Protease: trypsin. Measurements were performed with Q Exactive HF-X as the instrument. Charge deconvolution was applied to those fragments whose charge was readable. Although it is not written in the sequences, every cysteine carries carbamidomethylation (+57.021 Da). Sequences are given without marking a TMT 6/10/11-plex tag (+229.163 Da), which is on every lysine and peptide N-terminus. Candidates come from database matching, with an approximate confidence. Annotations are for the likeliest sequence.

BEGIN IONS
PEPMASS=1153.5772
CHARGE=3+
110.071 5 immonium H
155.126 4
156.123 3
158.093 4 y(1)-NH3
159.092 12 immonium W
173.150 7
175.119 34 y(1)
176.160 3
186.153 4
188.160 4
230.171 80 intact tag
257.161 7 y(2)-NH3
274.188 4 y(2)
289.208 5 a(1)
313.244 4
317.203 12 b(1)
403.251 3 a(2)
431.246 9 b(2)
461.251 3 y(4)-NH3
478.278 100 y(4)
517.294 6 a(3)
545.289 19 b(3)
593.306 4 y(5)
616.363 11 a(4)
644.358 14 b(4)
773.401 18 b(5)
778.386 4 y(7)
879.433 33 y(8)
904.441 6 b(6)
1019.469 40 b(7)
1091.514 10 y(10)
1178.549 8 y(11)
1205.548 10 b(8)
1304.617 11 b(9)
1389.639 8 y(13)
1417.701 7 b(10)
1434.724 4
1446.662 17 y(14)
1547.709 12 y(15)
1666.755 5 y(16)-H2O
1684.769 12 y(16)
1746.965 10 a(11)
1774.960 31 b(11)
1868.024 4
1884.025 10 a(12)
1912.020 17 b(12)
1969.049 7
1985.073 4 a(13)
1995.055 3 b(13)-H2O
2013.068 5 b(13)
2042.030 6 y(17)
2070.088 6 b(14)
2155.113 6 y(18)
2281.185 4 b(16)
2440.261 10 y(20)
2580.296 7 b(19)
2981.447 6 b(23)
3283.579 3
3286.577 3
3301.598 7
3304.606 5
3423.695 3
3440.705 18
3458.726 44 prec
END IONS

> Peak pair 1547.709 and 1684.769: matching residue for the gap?
The step is 137.060; histidine (H) has residue mass 137.059 and matches it.

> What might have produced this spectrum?
SNNVEMDWVLKHTGPNSPDTANDGFVR (99%)